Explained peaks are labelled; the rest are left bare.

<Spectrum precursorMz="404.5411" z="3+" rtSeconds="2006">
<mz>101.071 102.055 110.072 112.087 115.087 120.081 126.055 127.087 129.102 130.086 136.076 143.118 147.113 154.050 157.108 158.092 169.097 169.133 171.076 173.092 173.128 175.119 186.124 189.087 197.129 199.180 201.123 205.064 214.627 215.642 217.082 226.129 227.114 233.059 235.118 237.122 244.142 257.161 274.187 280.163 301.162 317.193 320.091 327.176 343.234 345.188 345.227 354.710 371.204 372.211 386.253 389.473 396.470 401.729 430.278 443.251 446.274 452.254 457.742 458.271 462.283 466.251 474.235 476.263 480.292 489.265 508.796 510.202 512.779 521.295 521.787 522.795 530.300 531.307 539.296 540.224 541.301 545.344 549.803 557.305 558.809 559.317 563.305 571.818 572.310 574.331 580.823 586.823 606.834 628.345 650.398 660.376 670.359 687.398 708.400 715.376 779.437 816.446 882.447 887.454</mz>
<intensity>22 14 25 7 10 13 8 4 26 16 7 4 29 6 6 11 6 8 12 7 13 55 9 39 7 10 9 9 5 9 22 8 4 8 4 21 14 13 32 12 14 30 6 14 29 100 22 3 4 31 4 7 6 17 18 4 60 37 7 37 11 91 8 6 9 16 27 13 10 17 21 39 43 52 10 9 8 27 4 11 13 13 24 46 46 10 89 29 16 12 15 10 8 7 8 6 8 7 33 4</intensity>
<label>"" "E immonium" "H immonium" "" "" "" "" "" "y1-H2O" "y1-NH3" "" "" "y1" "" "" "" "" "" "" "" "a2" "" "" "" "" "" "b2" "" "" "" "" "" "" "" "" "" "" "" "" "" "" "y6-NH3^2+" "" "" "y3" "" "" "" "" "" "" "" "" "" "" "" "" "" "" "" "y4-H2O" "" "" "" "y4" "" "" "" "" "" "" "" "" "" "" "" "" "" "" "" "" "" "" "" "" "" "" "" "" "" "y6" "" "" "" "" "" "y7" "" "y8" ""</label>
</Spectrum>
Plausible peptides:
1. ISECEAVHPVK, 0.90
Mods: none; Elemental formula: C52H86N14O17S; Mass error: -0.1 ppm; Intensity explained: 15%; Backbone bonds with an ion: 7 of 10; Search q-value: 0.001; Organism: Mus musculus; Observed mass: 1210.601 Da
Probably mixed in: RSTITSREIQTAVR, 4+, precursor 405.23. Ions: y1 at 175.119, b2 at 244.142, y2 at 274.187, b3 at 345.188, y3 at 345.227, y4 at 446.274, b4 at 458.271, b5 at 559.317, y5 at 574.331

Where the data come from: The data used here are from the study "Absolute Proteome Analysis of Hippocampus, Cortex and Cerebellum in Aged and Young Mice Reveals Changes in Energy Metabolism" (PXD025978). The biological source of the sample is Mus musculus. Sample conditions: strain: C57BL/10J; extract: SDS lysate, MED FASP LysC and trypsin digest. Enzyme: trypsin. Instrument = Q Exactive HF; fragmentation = HCD.